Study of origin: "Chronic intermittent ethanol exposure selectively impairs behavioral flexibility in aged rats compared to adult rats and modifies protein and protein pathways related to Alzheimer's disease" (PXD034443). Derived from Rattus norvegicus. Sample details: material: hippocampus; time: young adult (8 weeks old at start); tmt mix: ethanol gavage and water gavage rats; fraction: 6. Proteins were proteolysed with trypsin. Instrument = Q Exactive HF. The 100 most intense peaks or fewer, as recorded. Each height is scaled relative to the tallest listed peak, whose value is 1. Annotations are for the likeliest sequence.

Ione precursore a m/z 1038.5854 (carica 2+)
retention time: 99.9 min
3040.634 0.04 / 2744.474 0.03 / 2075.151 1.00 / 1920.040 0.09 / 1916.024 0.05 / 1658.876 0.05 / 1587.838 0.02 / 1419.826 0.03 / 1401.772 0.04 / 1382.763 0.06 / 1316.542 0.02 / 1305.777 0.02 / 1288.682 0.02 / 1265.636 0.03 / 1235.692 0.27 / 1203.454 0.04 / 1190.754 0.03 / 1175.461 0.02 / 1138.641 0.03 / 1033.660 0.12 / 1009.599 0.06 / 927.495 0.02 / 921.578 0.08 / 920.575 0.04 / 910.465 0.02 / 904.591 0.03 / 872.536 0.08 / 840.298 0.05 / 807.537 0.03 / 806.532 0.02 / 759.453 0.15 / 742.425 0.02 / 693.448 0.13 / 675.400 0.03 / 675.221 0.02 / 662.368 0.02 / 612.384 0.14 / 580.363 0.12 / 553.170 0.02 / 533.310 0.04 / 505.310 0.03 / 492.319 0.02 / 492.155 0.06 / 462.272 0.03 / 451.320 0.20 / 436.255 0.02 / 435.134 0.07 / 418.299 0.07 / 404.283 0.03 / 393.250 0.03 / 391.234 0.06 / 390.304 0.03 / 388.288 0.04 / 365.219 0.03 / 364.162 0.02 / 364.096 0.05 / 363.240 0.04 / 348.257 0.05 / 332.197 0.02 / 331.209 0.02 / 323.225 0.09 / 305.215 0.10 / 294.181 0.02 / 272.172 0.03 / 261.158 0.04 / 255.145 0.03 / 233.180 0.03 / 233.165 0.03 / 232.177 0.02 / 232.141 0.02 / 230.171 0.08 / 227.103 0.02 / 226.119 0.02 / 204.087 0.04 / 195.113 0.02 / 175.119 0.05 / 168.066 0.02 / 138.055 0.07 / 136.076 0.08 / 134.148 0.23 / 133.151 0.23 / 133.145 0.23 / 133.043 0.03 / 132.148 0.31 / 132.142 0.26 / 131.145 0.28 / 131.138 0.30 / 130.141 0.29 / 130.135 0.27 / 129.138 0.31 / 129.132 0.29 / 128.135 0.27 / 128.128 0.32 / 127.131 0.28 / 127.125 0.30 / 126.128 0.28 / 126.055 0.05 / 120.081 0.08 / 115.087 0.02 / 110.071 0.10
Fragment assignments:
175.12 y1
1288.68 y12
1401.77 y13
1587.84 y15
1658.88 y16
418.30 b1
675.40 b4
390.30 a1
305.22 tag ion
126.13 reporter
127.13 reporter
127.13 reporter
128.13 reporter
128.14 reporter
129.13 reporter
129.14 reporter
130.14 reporter
130.14 reporter
131.14 reporter
131.15 reporter
132.14 reporter
132.15 reporter
133.15 reporter
133.15 reporter
134.15 reporter
Potential peptides:
* [TMTpro]-IAADITQAVSLSQGLER: fairly high, 90%
Modified residues: a TMTpro tag on the N-terminus | Molecular formula: C83[13C]7H155N23[15N]2O30 | Matched intensity: 51% | Backbone bonds with an ion: 5 of 16 | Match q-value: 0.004 | Precursor neutral mass: 2075.156 Da